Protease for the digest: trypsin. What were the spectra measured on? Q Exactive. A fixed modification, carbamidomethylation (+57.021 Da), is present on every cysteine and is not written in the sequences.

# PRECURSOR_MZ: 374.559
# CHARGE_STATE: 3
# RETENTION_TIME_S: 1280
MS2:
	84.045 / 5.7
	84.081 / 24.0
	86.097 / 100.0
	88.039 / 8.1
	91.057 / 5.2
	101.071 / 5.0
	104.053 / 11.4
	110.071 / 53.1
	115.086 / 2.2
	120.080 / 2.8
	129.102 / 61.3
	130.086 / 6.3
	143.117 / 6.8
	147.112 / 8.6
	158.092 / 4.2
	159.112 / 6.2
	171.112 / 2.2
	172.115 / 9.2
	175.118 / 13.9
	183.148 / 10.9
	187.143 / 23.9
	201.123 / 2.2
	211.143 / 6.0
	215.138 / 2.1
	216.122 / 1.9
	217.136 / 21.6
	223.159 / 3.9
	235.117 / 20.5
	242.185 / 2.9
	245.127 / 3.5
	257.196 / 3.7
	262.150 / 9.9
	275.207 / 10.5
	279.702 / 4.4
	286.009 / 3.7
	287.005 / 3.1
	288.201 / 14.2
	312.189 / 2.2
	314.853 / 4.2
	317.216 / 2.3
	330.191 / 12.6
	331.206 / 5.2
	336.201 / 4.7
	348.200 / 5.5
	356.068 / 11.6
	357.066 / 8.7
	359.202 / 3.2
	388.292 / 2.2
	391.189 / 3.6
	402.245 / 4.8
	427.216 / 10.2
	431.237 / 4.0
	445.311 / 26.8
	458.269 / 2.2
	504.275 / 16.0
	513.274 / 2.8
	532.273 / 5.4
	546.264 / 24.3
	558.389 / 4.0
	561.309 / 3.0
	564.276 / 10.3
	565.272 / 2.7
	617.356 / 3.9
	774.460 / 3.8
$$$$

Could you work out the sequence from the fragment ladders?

With m/z 374.559 and charge 3+, the precursor has a neutral mass of 1120.655 Da.

Beginning at water plus a proton (19.018), read the y ions from the C-terminus:
y1 147.112: +128.094 = K
y2 275.207: +128.095 = K
y3 388.292: +113.085 = L/I
y4 445.311: +57.019 = G
y5 558.389: +113.078 = L/I
y7 774.460: +216.071 = a gap that fits D + T, or E + S (order open)
Delta mass, final y ion to intact peptide (MH+): 347.20 = residues left unassigned

b ions in order from the N-terminus, measured from a proton (1.007):
b2 235.117: +234.110 = a gap that fits A + Y, or F + S, or H + P (order open)
b3 348.200: +113.083 = L/I
b5 564.276: +216.076 = a gap that fits D + T, or E + S (order open)

So far the sequence reads <234.110>L<216.076>LGLKK, with masses in place of the unread parts. Read L as L or I.

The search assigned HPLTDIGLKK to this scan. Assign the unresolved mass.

234.110 Da is HP, whose residues add up to 234.112.
216.076 Da is TD, whose residues add up to 216.075.
Calculated mass 1120.660 Da; observed 1120.655 Da.

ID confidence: 0.99
Assignments:
* 86.097 = Imm-L/I
* 129.102 = y1-H2O
* 110.071 = Imm-H
* 445.311 = y4
* 546.264 = b5-H2O
* 84.081 = Imm-K-NH3
* 187.143 = int(LT-CO)
* 235.117 = b2
* 330.191 = b3-H2O
* 183.148 = int(PL-CO)
* 275.207 = y2
* 564.276 = b5
* 427.216 = int(PLTD)
* 147.112 = y1
* 88.039 = Imm-D
* 143.117 = int(IG-CO)
* 130.086 = y1-NH3
* 211.143 = int(PL)
* 348.200 = b3
* 279.702 = y5++
* 558.389 = y5
* 431.237 = b4-H2O
* 223.159 = y4++
* 774.460 = y7
* 257.196 = y2-H2O
* 242.185 = int(LK)
* 171.112 = int(IG)
* 312.189 = int(PLT)
* 388.292 = y3
* 215.138 = int(LT)
* 216.122 = b4-H2O++